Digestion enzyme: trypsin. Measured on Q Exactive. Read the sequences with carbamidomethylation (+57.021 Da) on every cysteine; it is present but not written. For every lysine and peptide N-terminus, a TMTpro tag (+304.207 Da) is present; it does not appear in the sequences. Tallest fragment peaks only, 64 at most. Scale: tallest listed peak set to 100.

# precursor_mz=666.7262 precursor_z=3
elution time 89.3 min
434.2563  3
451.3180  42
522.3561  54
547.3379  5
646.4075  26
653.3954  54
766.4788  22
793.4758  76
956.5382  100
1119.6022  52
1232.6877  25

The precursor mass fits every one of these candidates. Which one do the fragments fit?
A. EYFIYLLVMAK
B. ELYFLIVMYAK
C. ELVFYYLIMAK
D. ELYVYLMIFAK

Option C: ELVFYYLIMAK.

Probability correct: 99%
Marked peaks: 434.2563 b1, 451.3180 y1, 522.3561 y2, 547.3379 b2, 646.4075 b3, 653.3954 y3, 766.4788 y4, 793.4758 b4, 956.5382 b5, 1119.6022 b6, 1232.6877 b7